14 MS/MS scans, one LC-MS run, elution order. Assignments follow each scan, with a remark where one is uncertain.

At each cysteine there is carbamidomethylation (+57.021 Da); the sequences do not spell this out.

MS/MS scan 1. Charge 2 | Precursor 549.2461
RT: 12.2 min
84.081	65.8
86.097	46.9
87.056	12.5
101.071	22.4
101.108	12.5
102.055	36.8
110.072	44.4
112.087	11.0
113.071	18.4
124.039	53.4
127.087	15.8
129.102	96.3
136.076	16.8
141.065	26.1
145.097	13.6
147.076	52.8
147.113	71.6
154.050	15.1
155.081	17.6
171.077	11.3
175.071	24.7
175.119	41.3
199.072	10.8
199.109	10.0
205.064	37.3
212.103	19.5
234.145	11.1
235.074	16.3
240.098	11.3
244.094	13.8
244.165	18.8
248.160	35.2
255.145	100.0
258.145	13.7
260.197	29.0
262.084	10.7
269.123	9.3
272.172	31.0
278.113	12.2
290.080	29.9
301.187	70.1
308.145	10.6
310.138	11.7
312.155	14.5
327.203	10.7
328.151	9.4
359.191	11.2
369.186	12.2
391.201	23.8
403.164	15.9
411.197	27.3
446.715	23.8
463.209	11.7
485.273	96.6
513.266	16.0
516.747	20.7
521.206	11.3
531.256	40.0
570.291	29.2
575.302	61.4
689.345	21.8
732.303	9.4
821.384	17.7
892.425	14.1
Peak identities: y1 +K 147.113, y2 +P 244.165, y3 +G 301.187, y5 +PD 513.266, y6 +G 570.291, y9 +GGH 821.384, y9 2+ 411.197, y10 +A 892.425, y10 2+ 446.715, b2 +GM[Oxidation] 205.064, y1-H2O 129.102, b2-CH4SO 141.065, b3-CH4SO 212.103, b4-CH4SO 269.123, b9-CH4SO 732.303, p-CH4SO 2+ 516.747, immonium K-NH3 84.081, immonium K 101.108, immonium H 110.072
Top hit: GM[Oxidation]AGGHGPDGPK isolated at M+1 - 0.99
Modified residues: oxidation on M2; Chemical formula: C44H69N15O16S; Organism: Canis lupus

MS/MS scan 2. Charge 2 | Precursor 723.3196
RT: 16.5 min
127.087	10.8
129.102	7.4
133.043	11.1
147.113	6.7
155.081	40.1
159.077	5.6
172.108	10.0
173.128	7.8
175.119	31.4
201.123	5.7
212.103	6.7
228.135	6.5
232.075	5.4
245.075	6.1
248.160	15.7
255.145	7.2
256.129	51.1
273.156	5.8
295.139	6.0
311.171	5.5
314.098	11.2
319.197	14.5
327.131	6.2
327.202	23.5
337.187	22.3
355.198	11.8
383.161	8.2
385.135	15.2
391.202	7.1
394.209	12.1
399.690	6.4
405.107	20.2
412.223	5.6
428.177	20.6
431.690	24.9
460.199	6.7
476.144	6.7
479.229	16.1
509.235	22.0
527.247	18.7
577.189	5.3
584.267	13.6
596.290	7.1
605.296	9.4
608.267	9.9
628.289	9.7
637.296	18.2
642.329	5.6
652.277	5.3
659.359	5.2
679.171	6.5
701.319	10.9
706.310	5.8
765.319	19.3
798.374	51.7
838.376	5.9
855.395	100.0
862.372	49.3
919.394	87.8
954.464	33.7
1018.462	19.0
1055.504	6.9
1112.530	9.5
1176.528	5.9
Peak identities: y1 +R 175.119, y6 652.277, y7 +P[Oxidation] 765.319, y7 2+ 383.161, y8 +P 862.372, y8 2+ 431.690, y9 +G 919.394, y9 2+ 460.199, y10 +V 1018.462, y12 +GT 1176.528, y13 2+ +P 637.296, b4 327.131, b5 +T 428.177, b6 +V 527.247, b7 +G 584.267, y7-CH4SO 701.319, y8-CH4SO 798.374, y8-CH4SO 2+ 399.690, y9-CH4SO 855.395, y10-CH4SO 954.464, y12-CH4SO 1112.530, y13-CH4SO 2+ 605.296, y13-H2O 2+ 628.289, b6-H2O 509.235, internal PGT 256.129, internal PGTV 355.198
Top hit: GDPGTVGPP[Oxidation]GSM[Oxidation]GER - 0.75; else something else - 0.25

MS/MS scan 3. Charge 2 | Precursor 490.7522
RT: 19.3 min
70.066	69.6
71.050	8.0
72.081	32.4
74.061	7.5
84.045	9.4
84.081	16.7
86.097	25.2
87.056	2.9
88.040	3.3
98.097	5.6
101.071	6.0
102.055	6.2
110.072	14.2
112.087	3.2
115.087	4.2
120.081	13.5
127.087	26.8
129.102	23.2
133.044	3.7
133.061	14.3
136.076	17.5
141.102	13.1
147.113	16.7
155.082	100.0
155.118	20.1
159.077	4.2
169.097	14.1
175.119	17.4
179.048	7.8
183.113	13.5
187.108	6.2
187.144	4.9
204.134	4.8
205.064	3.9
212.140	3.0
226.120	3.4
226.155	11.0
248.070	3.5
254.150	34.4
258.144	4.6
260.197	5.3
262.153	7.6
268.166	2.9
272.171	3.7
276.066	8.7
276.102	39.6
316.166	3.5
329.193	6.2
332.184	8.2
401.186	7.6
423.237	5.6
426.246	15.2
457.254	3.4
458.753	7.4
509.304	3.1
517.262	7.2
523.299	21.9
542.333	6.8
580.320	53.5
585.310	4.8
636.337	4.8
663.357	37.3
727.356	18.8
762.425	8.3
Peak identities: y1 +R 175.119, y2 +P 272.171, y3 +G 329.193, y4 +P 426.246, y5 +P 523.299, y5 2+ 262.153, y6 +G 580.320, y7 +M[Oxidation] 727.356, b2 +[Delta:H(2)C(2)]-AG 155.082, b3 +V 254.150, b4 +M[Oxidation] 401.186, y7-CH4SO 663.357, y8-CH4SO 762.425, a2 127.087, a3 226.155, p-CH4SO 2+ 458.753, internal M[Oxidation]G 205.064, immonium P 70.066, immonium V 72.081, immonium R-NH3 112.087
Top hit: [Delta:H(2)C(2)]-AGVM[Oxidation]GPPGPR - 0.85; else something else - 0.15
Modified residues: an acetaldehyde adduct on the N-terminus and oxidation on M4; Organism: Canis lupus

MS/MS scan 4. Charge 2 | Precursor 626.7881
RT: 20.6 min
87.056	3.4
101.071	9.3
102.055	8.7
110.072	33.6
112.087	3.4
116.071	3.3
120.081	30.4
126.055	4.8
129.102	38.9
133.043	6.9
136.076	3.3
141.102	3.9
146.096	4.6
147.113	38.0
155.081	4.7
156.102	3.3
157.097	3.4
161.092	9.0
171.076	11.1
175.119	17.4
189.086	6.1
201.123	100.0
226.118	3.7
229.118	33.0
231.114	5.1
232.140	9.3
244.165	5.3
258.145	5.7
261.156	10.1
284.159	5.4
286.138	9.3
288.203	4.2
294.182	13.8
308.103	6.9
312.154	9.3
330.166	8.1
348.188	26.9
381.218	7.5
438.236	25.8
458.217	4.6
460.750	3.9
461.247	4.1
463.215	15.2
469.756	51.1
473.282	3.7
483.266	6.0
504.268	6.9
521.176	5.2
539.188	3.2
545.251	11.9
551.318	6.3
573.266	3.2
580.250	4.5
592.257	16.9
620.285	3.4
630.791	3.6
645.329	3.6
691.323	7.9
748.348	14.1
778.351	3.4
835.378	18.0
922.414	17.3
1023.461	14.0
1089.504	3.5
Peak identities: y1 +K 147.113, y3 +GG 261.156, y4 +S 348.188, y5 +D 463.215, y6 +E 592.257, y7 +V 691.323, y8 +G 748.348, y9 +S 835.378, y10 +S 922.414, y11 +T 1023.461, b2 +DL 229.118, b3 +T 330.166, y1-H2O 129.102, b3-H2O 312.154, a2 201.123, internal GV 157.097, internal TS-CO 161.092, internal TS-H2O 171.076, internal TS 189.086, internal GVE 286.138, immonium E 102.055
Top hit: DLTSSGVEDSGGK isolated at M+1 - 0.99
Modified residues: none; Chemical formula: C49H82N14O24

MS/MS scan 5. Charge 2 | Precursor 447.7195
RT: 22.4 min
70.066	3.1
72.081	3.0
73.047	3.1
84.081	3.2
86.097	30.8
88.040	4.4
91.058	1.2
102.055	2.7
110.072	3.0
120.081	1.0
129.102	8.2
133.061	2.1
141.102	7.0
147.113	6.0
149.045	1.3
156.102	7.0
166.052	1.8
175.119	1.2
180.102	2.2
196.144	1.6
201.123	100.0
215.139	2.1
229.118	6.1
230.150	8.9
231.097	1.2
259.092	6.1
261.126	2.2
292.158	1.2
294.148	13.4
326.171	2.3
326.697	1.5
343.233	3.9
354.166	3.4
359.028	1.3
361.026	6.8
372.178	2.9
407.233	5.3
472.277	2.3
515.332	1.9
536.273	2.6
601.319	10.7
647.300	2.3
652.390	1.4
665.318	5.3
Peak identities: y1 +K 147.113, y2 +M[Oxidation] 294.148, y3 +I 407.233, y4 +E 536.273, y5 +E 665.318, b2 +DI 229.118, y1-H2O 129.102, y2-CH4SO 230.150, y3-CH4SO 343.233, y4-CH4SO 472.277, y5-CH4SO 601.319, y5-H2O 647.300, a1 88.040, a2 201.123, internal EE-CO 231.097, internal EE 259.092, internal IM[Oxidation] 261.126, internal IEE-H2O 354.166, internal IEE 372.178, immonium K-NH3 84.081, immonium L/I 86.097, immonium E 102.055
Top hit: DIEEIM[Oxidation]K isolated at M+1 - 0.80; else DLEELM[Oxidation]K isolated at M+1 - 0.15

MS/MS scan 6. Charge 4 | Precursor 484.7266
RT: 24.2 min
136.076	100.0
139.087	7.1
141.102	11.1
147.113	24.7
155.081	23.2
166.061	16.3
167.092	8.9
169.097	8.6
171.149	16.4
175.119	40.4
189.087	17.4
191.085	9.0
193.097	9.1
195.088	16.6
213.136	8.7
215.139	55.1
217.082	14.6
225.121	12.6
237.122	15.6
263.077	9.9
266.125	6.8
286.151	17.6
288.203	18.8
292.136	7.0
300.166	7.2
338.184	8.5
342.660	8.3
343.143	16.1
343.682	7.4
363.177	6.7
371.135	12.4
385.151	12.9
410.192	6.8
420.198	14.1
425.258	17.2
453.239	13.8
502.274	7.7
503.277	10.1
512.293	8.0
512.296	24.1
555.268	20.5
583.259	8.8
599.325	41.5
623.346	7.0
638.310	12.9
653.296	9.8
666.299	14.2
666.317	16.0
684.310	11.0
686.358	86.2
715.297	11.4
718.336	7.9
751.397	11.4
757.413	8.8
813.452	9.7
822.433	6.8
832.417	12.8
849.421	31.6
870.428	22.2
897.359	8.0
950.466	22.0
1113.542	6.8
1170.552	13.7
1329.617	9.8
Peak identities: y1 +R 175.119, y2 +I 288.203, y3 +H 425.258, y3 2+ 213.136, y4 +S 512.293, y5 +S 599.325, y5 2+ 300.166, y6 +S 686.358, y6 2+ 343.682, y7 +Y 849.421, y8 +T 950.466, y10 +GY 1170.552, y13 2+ +AGH 718.336, b2-H2O 225.121, b3-H2O 385.151, a2 215.139, internal PA-CO 141.102, internal GH-CO 167.092, internal PA 169.097, internal GH 195.088, internal AGH 266.125, internal SHI 338.184, internal PAGH 363.177, internal PAGHG 420.198, internal PAGHGY 583.259, immonium Y 136.076
Top hit: EICPAGHGYTYSSSHIR isolated at M+1 - 0.99
Modified residues: only the fixed ones; Chemical formula: C83H123N25O27S

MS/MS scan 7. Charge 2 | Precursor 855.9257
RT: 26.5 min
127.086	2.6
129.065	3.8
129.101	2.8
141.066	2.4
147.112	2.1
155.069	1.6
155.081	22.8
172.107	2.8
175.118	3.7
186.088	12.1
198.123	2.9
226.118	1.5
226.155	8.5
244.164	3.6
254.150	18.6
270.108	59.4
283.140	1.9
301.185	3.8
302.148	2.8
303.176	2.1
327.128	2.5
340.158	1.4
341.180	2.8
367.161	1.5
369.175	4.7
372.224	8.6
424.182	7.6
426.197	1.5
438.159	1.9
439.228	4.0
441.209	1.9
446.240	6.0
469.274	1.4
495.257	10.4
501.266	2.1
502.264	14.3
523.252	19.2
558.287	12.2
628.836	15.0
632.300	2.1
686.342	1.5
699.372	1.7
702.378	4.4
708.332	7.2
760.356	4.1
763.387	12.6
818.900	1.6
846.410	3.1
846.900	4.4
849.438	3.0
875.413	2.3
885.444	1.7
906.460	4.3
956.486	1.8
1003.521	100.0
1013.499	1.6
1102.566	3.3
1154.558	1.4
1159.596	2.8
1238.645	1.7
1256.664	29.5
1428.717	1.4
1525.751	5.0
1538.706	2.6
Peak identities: none
Top hit: unknown

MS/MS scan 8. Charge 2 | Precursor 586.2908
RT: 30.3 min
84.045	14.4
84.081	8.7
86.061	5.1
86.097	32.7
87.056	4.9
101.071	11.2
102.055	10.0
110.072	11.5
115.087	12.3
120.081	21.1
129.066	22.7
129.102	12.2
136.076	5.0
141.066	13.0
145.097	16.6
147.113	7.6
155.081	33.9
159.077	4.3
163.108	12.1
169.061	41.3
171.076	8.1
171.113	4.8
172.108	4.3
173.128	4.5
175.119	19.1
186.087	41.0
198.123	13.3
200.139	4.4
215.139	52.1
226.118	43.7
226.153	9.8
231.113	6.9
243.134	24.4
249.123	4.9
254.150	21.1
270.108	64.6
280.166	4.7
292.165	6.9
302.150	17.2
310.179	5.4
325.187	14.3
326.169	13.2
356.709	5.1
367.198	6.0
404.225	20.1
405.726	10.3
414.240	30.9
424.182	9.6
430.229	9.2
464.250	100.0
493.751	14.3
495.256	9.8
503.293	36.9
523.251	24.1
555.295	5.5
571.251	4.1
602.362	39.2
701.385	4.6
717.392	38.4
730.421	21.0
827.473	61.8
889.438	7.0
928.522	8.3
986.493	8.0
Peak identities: none
Top hit: none found

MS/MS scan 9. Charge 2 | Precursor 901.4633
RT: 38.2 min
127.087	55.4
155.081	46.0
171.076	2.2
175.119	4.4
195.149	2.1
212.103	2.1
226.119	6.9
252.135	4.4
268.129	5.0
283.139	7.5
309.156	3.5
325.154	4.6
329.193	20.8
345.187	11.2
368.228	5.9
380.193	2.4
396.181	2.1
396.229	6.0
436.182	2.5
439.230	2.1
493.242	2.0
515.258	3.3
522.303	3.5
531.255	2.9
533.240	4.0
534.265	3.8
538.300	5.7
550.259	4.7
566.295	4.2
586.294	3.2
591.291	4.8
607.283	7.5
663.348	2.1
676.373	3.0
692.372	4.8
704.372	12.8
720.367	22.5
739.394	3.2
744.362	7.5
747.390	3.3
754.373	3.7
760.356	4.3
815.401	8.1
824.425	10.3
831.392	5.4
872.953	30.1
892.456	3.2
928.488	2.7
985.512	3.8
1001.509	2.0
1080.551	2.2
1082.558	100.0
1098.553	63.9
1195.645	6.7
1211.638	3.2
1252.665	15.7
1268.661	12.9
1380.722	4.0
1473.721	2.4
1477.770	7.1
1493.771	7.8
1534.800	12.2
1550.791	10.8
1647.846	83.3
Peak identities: y1 +R 175.119, y3 +PG 329.193, y5 +GE 515.258, y6 +A 586.294, y8 +GT 744.362, y9 +A 815.401, y10 +L 928.488, y11 +G 985.512, y12 +P 1082.558, y13 +L 1195.645, y14 +G 1252.665, y15 +Q 1380.722, y16 +P 1477.770, y16 2+ 739.394, y17 +G 1534.800, y18 +P[Oxidation] 1647.846, y18 2+ 824.425, y19 2+ +P 872.953, b2 +GP 155.081, b3 +P[Oxidation] 268.129, b4 +G 325.154, b6 +PQ 550.259, b7 +G 607.283, b8 +L 720.367, b17 1473.721, b6-NH3 533.240, b13-NH3 1098.553, a2 127.087, a8 692.372, p-H2O 2+ 892.456, internal P[Oxidation]G 171.076, internal PQ 226.119, internal GPQ 283.139, internal PP[Oxidation]GPQ 493.242, internal P[Oxidation]GPQGL 566.295
Top hit: GPP[Oxidation]GPQGLPGLAGTAGEPGR - 0.60; else GPPGP[Oxidation]QGLPGLAGTAGEPGR - 0.10; else GPPGPQGLP[Oxidation]GLAGTAGEPGR - 0.05; else something else - 0.25

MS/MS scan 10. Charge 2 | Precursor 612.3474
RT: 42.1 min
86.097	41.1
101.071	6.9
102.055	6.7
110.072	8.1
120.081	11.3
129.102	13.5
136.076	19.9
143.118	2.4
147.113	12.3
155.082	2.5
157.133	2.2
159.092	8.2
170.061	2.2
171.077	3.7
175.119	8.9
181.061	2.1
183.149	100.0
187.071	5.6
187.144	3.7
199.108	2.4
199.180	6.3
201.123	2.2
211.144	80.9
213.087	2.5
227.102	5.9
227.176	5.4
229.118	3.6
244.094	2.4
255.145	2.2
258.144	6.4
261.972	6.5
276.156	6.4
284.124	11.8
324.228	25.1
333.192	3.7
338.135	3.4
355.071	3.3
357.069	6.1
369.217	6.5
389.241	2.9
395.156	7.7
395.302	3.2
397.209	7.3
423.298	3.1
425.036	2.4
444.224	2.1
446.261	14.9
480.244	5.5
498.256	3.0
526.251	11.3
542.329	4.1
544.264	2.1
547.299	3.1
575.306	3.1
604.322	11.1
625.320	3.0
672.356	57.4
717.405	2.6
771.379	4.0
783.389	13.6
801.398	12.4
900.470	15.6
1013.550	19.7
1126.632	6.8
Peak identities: y1 +K 147.113, y2 +E 276.156, y3 +L 389.241, y4 +G 446.261, y5 +E 575.306, y6 +P 672.356, y7 +E 801.398, y8 +V 900.470, y9 +L 1013.550, y10 +L 1126.632, b2 +PL 211.144, b3 +L 324.228, b4 +V 423.298, y1-H2O 129.102, y2-H2O 258.144, y7-H2O 783.389, a2 183.149, a4 395.302, internal EG 187.071, internal EP-CO 199.108, internal LL-CO 199.180, internal VE-CO 201.123, internal EP 227.102, internal LL 227.176, internal VE 229.118, internal PEG 284.124, internal PEGL 397.209, internal PEGLE 526.251, immonium L/I 86.097, immonium E 102.055
Top hit: PLLVEPEGLEK - 0.85; else PLLVEPEGIEK - 0.15
Modified residues: none; Chemical formula: C56H94N12O18

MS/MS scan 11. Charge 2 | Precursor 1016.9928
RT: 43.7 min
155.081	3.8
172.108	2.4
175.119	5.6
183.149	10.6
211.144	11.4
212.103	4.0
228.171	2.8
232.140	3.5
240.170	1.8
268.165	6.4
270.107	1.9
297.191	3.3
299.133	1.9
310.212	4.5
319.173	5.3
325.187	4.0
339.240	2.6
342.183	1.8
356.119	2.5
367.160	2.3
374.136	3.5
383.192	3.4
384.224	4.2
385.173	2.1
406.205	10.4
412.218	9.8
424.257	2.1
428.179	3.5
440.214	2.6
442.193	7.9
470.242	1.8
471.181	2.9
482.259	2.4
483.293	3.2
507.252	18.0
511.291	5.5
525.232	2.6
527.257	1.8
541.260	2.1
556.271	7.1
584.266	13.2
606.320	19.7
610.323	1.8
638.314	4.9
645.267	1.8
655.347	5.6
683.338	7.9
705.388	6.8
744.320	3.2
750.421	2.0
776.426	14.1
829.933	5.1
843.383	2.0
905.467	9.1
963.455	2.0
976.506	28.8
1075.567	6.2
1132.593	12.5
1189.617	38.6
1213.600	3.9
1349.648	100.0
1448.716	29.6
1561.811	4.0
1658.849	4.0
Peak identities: y1 +R 175.119, y3 +GS 319.173, y4 +S 406.205, y5 +T 507.252, y6 +V 606.320, y7 +V 705.388, y8 +A 776.426, y9 +E 905.467, y10 +A 976.506, y11 +V 1075.567, y12 +G 1132.593, y13 +G 1189.617, y14 +C 1349.648, y15 +V 1448.716, y16 +L 1561.811, y17 +P 1658.849, y17 2+ 829.933, b5 374.136, b6 +P 471.181, b7 +L 584.266, b8 +V 683.338, b5-H2O 356.119, a7 556.271, internal GP 155.081, internal PL-CO 183.149, internal PL 211.144, internal GGP 212.103, internal GPL 268.165, internal SGGP 299.133, internal PLV 310.212, internal GGPL 325.187, internal PLVC 470.242
Top hit: GDSGGPLVCGGVAEAVVTSGSR isolated at M+1 - 0.99
Modified residues: only the fixed ones; Chemical formula: C82H138N26O32S; Organism: Canis lupus

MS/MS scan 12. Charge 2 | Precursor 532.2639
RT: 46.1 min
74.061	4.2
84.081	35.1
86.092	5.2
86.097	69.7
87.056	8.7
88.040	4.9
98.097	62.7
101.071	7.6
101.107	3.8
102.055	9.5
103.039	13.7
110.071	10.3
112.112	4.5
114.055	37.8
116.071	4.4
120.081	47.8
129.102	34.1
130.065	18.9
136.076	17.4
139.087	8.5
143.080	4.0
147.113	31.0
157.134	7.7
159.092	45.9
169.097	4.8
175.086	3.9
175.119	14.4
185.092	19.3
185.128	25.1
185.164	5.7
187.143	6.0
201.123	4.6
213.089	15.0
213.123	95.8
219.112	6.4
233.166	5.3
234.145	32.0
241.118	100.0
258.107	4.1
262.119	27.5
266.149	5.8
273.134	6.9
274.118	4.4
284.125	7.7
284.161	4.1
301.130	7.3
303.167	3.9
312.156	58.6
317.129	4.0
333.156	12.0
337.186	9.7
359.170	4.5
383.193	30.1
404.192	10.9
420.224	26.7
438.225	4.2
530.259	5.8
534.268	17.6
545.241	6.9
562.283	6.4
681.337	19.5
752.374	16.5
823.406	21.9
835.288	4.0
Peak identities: y1 +K 147.113, y2 +S 234.145, y3 +W 420.224, y4 +N 534.268, y5 +F 681.337, y6 +A 752.374, y7 +A 823.406, b2 +[Delta:H(2)C(2)]-VD 241.118, b3 +A 312.156, b4 +A 383.193, b5 +F 530.259, y1-H2O 129.102, a1 98.097, a2 213.123, a3 284.161, internal AA 143.080, internal AF 219.112, internal DAA 258.107, internal FN 262.119, internal NW-CO 273.134, internal WS 274.118, internal NW 301.130, internal AFN 333.156, internal AAFN 404.192, immonium K-NH3 84.081, immonium N 87.056, immonium D 88.040, immonium K 101.107, immonium F 120.081, immonium W 159.092
Top hit: [Delta:H(2)C(2)]-VDAAFNWSK - 0.90
Modified residues: an acetaldehyde adduct on the N-terminus

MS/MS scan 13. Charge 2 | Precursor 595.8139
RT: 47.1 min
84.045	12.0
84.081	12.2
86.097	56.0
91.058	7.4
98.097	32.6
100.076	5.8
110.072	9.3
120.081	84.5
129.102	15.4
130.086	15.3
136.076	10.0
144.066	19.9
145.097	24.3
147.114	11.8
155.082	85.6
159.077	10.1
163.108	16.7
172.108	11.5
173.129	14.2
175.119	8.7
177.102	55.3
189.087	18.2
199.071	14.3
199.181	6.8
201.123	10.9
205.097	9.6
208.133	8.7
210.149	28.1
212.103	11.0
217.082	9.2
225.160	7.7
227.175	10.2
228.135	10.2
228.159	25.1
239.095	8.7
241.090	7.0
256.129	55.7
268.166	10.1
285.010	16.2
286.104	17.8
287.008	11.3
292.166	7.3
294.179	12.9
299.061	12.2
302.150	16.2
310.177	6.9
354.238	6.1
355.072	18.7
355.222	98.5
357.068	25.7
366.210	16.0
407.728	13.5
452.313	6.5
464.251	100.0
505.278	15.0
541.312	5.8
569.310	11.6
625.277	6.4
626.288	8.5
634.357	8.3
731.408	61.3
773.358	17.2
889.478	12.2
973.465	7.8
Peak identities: y1 +K 147.114, y2 +F 294.179, y4 +P[Oxidation]G 464.251, y6 +GL 634.357, y7 +P 731.408, y7 2+ 366.210, y9 +GT 889.478, b2 +GF 205.097, b3 +P 302.150, y1-H2O 129.102, y1-NH3 130.086, y8-H2O 2+ 407.728, a2 177.102, internal PGT 256.129, internal PGL 268.166, immonium K-NH3 84.081, immonium L/I 86.097, immonium F 120.081
Top hit: GFPGTPGLP[Oxidation]GFK - 0.65; else something else - 0.35

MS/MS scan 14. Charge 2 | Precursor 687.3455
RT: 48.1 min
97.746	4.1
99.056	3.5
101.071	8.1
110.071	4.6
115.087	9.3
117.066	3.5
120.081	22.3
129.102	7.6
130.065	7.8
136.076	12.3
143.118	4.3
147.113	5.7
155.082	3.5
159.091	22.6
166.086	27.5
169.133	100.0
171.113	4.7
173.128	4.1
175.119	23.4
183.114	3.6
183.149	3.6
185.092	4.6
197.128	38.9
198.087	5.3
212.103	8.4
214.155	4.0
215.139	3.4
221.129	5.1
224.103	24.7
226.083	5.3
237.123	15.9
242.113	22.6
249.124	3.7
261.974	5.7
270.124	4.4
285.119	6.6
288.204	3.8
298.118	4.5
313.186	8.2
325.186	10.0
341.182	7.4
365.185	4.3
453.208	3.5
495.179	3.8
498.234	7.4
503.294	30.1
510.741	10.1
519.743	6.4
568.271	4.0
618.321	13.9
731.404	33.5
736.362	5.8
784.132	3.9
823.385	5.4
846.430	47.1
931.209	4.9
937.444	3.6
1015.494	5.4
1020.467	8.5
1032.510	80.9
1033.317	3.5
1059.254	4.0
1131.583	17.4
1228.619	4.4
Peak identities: y1 +R 175.119, y2 +L 288.204, y4 +NT 503.294, y5 +D 618.321, y6 +L 731.404, y7 +D 846.430, y8 +W 1032.510, y9 +V 1131.583, b3 +GSP 242.113, b4 +V 341.182, b3-H2O 224.103, a2 117.066, a4 313.186, internal PV-CO 169.133, internal SP 185.092, internal PV 197.128, internal TL 215.139, internal PVWD 498.234, immonium W 159.091
Top hit: GSPVWDLDNTLR isolated at M+1 - 0.99
Modified residues: none; Chemical formula: C60H93N17O20; Organism: Canis lupus

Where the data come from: Sampled organism(s): Canis lupus familiaris. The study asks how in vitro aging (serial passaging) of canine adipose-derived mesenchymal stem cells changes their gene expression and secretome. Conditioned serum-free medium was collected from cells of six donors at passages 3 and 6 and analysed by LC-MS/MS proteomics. Recorded for this sample: strain: adipose-derived mesenchymal stem cells; material: secretome (conditioned culture medium); health: healthy donor; medium: serum-free DMEM low glucose, 48 h; extract: TCA/deoxycholate protein precipitation, trypsin digest. The peptides come from proteins digested with trypsin. The measurements were made on Q Exactive Plus.